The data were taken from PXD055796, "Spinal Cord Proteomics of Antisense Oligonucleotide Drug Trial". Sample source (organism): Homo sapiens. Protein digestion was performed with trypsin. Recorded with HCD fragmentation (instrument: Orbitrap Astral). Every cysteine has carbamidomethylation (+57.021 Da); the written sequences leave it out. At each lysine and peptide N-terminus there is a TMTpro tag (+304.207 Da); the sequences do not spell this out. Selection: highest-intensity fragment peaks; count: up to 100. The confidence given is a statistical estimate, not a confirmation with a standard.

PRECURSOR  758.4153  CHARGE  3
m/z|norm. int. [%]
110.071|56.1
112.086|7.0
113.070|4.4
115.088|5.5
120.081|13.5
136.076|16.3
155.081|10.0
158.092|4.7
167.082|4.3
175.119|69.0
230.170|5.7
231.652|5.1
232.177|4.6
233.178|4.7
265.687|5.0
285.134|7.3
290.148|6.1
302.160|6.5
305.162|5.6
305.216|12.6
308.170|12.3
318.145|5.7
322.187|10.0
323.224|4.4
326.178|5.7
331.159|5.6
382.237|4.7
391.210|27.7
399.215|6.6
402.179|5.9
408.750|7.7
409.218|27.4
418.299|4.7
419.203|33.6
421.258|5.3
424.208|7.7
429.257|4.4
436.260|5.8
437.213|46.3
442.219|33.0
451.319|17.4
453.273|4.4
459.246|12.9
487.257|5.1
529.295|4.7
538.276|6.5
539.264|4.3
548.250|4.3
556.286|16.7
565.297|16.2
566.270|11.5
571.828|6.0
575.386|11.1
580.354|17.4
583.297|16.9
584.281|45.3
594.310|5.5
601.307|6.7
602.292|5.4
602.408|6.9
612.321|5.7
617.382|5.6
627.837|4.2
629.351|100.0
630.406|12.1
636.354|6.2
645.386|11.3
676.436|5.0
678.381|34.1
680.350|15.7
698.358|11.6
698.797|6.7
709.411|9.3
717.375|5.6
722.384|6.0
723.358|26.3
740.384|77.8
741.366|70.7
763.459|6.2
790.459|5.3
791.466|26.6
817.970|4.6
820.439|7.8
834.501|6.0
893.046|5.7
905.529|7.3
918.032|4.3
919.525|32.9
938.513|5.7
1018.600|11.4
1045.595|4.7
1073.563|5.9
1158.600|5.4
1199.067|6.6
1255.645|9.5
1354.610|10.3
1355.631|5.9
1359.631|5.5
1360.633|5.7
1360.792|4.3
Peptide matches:
  MEIIQVPGYTQEEK (firm, 99%)
Mods: only the fixed ones
Chemical formula: C89[13C]14H167N19[15N]4O31S
Monoisotopic mass: 2272.2270 Da
Error: -1.3 ppm
Share of listed intensity explained: 17%
Backbone bonds with an ion: 11 of 13
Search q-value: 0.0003
Species: Homo sapiens
Neutral mass: 2272.224 Da
Residues the ladder does not order: G8-Y9, T10-Q11
Fragment matches:
y(1)	451.319
y(2)	580.354
y(3)	709.411
y(5)	938.513
y(7)	1158.600
y(8)	1255.645
b(1)	436.260
b(2)	565.297
b(3)	678.381
b(4)	791.466
b(5)	919.525
b(6)	1018.600
y(4)-NH3	820.439
Y immonium	136.076
whole tag	305.216